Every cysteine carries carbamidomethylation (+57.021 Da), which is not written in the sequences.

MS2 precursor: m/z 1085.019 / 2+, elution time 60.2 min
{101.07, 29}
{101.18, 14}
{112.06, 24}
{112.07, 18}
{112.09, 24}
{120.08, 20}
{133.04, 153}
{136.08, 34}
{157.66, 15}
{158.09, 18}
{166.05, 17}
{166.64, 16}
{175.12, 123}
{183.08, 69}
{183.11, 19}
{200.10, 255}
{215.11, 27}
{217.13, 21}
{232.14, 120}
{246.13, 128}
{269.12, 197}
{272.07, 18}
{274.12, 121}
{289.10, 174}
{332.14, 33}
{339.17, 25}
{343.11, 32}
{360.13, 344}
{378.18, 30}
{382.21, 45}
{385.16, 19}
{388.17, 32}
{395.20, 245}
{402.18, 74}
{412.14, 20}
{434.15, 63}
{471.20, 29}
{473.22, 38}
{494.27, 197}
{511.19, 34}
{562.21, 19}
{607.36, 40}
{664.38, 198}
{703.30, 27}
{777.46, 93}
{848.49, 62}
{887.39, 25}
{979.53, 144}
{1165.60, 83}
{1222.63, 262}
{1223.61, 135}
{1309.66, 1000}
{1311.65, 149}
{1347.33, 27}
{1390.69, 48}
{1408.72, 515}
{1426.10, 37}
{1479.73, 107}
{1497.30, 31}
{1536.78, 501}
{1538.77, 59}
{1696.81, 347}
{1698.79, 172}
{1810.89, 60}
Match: AQCLCGAVSGGEMALGIVYGR
Conf.: 99%
Alternative assignments: none in contention
Formula: C90H149N27O29S3; Calculated mass: 2168.0177 Da; Explained intensity: 80%; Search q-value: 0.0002; Protein: C_GCAxxG_C_C family protein (TPE_0928, S6A892); Precursor neutral mass: 2168.023 Da; Order taken from the database: A1-Q2, G6-A7, G11-E12
Fragment assignments:
1309.66  y(13)
1408.72  y(14)
1536.78  y(16)
1696.81  y(17)
360.13  b(3)
1222.63  y(12)
200.10  b(2)
395.20  y(3)
664.38  y(6)
494.27  y(4)
289.10  int. QC
133.04  Imm-C(cam)
979.53  y(9)
246.13  int. CL-CO
175.12  y(1)
274.12  int. CL
232.14  y(2)
777.46  y(7)
1165.60  y(11)
402.18  int. QCL
183.08  b(2)-NH3
434.15  int. CLC
848.49  y(8)
1390.69  y(14)-H2O
607.36  y(5)
473.22  b(4)
136.08  Imm-Y
332.14  a(3)
388.17  int. CGAV
343.11  b(3)-NH3
378.18  y(3)-NH3
101.07  Imm-Q
215.11  y(2)-NH3
112.09  Imm-R-NH3
562.21  int. QCLC
158.09  y(1)-NH3

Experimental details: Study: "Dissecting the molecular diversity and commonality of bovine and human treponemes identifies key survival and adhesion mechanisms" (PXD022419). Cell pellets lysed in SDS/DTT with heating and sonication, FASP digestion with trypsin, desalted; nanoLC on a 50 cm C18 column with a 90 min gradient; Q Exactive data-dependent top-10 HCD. Recorded for this sample: organism: Treponema pedis; material: cell pellet. Proteins were proteolysed with trypsin. Measured on Q Exactive.